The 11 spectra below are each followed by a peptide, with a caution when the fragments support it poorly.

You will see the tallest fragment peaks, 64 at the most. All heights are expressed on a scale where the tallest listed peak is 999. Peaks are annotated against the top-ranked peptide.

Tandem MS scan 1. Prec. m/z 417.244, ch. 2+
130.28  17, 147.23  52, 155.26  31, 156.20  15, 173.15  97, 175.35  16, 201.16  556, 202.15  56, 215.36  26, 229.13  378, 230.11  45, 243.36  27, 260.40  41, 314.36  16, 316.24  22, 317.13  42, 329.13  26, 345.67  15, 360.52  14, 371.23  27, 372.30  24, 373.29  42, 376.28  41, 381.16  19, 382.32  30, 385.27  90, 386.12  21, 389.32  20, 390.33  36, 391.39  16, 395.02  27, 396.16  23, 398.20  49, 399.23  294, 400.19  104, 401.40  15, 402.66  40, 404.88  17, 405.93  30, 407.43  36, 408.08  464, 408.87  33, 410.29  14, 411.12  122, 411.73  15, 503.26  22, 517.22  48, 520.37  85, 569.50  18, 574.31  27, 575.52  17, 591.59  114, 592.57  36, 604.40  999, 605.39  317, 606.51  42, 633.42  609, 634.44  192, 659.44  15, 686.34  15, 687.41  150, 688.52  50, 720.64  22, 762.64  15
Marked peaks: y(1) +K (147.23), y(3) +LL (373.29), y(4) +M(+15.99) (520.37), y(5) +L (633.42), b(2) +AE (201.16), b(5) +LM(+15.99)L (574.31), b(6) +L (687.41), y(4)-NH3 (503.26), a(2) (173.15), prec-H2O^2 (408.08), y(5) 13C (634.44), b(6) 13C (688.52)
Proposed peptide: AELM(+15.99)LLK, probability 99%
Cleavages seen: 5 of 6
Order taken from the database: A1-E2

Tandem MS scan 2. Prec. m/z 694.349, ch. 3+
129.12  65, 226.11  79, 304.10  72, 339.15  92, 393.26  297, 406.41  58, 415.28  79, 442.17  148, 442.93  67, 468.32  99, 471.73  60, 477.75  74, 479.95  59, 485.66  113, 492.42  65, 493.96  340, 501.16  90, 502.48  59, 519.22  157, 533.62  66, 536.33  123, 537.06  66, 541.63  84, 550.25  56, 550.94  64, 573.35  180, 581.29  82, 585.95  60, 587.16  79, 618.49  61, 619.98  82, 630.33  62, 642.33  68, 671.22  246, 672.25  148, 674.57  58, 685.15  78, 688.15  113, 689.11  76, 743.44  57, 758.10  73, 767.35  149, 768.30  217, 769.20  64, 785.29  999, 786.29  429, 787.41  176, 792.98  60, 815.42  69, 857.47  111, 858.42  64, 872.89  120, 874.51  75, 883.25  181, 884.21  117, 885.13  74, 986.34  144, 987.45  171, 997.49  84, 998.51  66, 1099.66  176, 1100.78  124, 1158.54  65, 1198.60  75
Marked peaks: no assignments
Proposed peptide: unknown

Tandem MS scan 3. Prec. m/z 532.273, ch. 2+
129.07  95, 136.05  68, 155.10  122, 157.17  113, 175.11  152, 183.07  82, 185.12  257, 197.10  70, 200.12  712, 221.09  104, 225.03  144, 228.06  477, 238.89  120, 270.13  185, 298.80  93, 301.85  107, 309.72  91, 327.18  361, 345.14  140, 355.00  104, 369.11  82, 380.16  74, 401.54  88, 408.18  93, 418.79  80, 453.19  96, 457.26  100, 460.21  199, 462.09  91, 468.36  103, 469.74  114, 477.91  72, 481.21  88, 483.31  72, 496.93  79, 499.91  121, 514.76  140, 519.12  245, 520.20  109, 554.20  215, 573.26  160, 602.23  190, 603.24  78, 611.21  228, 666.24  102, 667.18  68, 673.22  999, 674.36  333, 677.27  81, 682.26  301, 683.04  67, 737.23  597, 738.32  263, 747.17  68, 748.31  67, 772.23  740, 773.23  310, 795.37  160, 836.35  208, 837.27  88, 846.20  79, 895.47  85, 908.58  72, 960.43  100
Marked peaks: y(1) +R (175.11), y(4) +CLA (462.09), y(5) +G (519.12), y(6) +M(+15.99) (666.24), y(7) +A (737.23), y(7)^2 (369.11), y(8) +V (836.35), y(8)^2 (418.79), b(2) +NL (228.06), b(3) +V (327.18), b(6) +AM(+15.99)G (602.23), b(4)-H2O (380.16), a(2) (200.12), a(7) (677.27), y(5) 13C (520.20), b(6) 13C (603.24), y(7) 13C (738.32), y(8) 13C (837.27)
Proposed peptide: NLVAM(+15.99)GCLAR, probability 99%
Cleavages seen: 6 of 9
Order taken from the database: N1-L2, C7-A9

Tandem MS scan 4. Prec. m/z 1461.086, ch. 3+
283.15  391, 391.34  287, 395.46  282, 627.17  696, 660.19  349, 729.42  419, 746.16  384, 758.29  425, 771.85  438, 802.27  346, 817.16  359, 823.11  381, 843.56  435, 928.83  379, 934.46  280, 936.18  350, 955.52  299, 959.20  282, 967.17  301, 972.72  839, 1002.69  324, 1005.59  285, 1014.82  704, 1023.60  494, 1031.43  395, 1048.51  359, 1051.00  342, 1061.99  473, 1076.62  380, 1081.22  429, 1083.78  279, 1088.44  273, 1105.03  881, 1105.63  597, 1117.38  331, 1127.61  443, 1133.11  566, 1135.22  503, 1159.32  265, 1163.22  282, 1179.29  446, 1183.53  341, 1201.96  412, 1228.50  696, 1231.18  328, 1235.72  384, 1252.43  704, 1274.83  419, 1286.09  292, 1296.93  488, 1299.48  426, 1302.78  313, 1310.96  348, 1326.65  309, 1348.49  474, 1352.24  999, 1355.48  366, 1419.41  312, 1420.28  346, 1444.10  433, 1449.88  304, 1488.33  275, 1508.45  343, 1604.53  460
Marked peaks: no assignments
Proposed peptide: none found

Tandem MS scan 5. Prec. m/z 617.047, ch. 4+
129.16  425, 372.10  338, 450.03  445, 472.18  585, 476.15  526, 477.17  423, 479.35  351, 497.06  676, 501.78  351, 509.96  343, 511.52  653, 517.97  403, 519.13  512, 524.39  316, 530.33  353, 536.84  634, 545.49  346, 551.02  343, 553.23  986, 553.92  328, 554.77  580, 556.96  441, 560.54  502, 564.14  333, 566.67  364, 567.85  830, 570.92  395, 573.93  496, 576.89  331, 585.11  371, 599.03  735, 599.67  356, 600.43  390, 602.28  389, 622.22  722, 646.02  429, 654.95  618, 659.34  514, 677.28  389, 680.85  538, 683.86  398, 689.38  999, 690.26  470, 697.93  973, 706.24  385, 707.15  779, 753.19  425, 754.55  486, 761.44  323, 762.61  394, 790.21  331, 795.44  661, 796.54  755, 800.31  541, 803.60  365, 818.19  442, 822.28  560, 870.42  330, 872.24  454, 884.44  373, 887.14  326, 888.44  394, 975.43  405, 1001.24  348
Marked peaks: no assignments
Proposed peptide: no peptide assigned

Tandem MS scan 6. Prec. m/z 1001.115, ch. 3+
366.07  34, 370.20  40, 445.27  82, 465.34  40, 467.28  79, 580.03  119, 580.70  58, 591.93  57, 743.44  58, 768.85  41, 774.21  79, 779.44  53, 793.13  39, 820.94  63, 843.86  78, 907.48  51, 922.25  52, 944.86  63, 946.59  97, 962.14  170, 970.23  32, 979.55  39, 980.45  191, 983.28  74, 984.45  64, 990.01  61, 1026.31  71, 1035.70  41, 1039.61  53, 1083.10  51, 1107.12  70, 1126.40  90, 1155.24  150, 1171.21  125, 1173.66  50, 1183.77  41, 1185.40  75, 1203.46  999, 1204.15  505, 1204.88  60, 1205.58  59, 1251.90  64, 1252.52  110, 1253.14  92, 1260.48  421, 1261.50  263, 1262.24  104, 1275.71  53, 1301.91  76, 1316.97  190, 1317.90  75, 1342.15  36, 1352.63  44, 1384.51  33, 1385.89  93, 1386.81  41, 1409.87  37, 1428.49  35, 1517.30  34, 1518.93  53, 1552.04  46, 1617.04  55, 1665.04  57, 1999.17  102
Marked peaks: no assignments
Proposed peptide: unidentified

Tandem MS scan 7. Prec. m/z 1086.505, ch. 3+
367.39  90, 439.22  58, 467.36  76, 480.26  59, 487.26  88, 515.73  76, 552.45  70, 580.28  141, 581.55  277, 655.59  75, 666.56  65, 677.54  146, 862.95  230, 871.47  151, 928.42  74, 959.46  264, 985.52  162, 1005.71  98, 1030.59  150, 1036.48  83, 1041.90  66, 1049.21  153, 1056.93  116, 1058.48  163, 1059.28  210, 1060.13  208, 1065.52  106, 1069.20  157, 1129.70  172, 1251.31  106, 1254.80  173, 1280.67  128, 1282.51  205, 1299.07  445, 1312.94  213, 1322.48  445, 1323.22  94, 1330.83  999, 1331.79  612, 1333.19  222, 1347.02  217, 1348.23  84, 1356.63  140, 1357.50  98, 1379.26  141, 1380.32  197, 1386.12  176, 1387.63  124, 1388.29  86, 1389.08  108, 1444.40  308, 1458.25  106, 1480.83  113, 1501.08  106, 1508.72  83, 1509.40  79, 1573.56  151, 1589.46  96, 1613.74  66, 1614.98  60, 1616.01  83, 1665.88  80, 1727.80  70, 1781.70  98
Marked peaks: no assignments
Proposed peptide: no peptide assigned

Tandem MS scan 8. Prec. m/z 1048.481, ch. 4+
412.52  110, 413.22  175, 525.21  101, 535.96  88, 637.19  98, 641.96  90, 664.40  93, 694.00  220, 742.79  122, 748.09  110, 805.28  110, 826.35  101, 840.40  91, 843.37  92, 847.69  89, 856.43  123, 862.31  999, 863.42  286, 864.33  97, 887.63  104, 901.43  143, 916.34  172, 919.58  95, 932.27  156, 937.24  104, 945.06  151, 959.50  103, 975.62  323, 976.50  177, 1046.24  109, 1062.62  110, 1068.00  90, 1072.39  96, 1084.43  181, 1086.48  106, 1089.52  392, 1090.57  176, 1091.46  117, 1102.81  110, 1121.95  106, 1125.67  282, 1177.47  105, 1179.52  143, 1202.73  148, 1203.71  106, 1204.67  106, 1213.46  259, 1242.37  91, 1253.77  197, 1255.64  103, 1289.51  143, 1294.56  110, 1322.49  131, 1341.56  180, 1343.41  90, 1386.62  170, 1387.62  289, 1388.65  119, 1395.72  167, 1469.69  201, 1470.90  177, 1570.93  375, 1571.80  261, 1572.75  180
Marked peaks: no assignments
Proposed peptide: unknown

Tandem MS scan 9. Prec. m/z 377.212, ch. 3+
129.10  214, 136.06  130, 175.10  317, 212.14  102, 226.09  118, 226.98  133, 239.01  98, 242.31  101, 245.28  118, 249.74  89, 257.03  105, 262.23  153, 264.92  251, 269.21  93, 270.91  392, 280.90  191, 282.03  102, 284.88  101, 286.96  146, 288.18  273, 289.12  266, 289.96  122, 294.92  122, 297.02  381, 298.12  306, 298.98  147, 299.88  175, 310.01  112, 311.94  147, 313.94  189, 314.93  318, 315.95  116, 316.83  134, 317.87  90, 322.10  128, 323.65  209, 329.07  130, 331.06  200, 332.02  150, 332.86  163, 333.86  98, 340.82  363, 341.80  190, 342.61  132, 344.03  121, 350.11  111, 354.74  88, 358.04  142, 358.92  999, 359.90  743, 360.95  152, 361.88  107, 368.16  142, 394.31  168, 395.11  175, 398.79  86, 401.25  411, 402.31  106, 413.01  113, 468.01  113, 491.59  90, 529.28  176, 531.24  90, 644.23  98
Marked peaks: y(1) +R (175.10), y(2) +L (288.18), y(3) +A (358.92), y(4) +K(+42.01) (529.28), y(7)^3 +ETE (297.02)
Proposed peptide: LQETEK(+42.01)ALR, probability 90%
Cleavages seen: 5 of 8
Order taken from the database: L1-Q2, E3-E5

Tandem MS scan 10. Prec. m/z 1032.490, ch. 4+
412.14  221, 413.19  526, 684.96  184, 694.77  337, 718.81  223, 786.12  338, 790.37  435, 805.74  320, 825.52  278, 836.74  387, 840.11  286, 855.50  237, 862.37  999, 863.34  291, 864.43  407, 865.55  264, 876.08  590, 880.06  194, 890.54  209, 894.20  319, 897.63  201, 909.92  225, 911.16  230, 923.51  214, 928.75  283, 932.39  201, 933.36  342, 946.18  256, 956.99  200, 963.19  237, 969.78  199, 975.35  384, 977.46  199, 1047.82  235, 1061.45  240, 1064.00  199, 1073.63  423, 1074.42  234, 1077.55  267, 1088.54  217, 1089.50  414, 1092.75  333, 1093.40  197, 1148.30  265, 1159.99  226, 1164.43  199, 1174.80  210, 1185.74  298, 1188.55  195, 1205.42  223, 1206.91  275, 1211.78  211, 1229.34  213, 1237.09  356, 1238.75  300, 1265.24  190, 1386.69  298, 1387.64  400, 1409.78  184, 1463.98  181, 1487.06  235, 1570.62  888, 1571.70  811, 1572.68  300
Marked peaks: no assignments
Proposed peptide: unidentified

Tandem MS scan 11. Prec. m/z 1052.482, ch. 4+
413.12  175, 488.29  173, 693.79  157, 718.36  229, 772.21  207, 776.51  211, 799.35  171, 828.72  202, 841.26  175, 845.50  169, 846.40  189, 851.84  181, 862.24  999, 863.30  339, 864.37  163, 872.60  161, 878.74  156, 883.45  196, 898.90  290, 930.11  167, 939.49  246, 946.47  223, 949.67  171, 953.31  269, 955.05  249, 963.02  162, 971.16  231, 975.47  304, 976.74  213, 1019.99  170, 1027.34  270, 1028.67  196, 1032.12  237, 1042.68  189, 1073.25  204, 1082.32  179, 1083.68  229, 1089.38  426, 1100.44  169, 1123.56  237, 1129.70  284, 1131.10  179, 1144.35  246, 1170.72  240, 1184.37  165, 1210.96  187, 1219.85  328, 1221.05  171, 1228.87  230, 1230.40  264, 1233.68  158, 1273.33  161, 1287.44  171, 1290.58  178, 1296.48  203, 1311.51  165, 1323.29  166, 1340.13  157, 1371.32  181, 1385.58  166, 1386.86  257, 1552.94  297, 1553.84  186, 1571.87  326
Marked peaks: y(4) (488.29), y(6) +TE (718.36), y(8) +GS (862.24), y(9) +L (975.47), y(10) +N (1089.38), y(13) +PSL (1386.86), y(36)^3 (1311.51), b(3) +FQH (413.12), b(9) (1100.44), b(17)^2 (971.16), b(22)^2 (1228.87), y(8) 13C (863.30)
Proposed peptide: FQHPNTDM(+15.99)LQEKPSSPSPM(+15.99)PSSTPS(+79.97)PSLNLGSTEEAIR, probability 20% or FQHPNTDM(+15.99)LQEKPSSPSPM(+15.99)PSST(+79.97)PSPSLNLGSTEEAIR, probability 20% or FQHPNTDM(+15.99)LQEKPSSPS(+79.97)PM(+15.99)PSSTPSPSLNLGSTEEAIR, probability 20% or FQHPNTDM(+15.99)LQEKPSS(+79.97)PSPM(+15.99)PSSTPSPSLNLGSTEEAIR, probability 10%
The peaks do not settle the modification site.

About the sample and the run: The study's record names Rattus norvegicus and Mus musculus. Immunoprecipitation, SDS-PAGE with Coomassie stain; interactome lanes cut into seven slices or single protein bands excised; in-gel trypsin digestion, C18 desalting; LC-MS/MS on Orbitrap Elite and Orbitrap Fusion Lumos. Low-resolution MS/MS; allow 0.5 m/z on fragment masses.